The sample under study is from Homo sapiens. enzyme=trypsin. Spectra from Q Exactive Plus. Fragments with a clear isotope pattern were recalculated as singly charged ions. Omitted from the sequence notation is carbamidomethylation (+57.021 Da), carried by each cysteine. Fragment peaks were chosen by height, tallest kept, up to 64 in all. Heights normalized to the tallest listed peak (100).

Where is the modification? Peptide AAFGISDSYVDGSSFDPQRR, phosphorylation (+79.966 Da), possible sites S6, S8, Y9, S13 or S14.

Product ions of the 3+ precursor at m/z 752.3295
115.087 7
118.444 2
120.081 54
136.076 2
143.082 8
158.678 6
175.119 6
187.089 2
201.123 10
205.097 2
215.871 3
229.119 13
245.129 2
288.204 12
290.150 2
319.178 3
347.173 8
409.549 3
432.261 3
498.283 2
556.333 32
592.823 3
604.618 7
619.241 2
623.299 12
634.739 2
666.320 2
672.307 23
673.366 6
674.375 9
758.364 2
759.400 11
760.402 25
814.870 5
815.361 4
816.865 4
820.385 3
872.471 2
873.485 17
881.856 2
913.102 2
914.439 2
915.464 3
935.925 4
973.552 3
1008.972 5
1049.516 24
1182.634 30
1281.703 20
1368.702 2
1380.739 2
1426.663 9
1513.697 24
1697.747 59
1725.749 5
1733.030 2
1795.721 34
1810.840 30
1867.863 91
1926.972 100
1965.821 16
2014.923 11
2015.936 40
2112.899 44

S6 accounts for y14++ at 814.870 and y13 at 1513.697, which S8 cannot do. The assignment to S6 agrees with y14++ at 814.870, y12 at 1426.663 and y13 at 1513.697, while the assignment to Y9 does not. Compatible with y9 at 1049.516, y12 at 1426.663 and y13 at 1513.697: S6. Not compatible: S13. Site: S6. Peptide: AAFGIS(ph)DSYVDGSSFDPQRR.

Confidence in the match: very likely
Ion assignments: y1 (175.119); y4 (556.333); y9 (1049.516); y12 (1426.663); y13 (1513.697); y14++ (814.870); y15 (1795.721); y17 (1965.821); y18 (2112.899); b2 (143.082); b3 (290.150); b4 (347.173); y11-H2O++ (623.299); y15-H3PO4 (1697.747); y16-H3PO4 (1810.840); y17-H3PO4 (1867.863); y18-H3PO4 (2014.923); a2 (115.087); a4 (319.178); int(FG) (205.097); imm(F) (120.081); imm(Y) (136.076)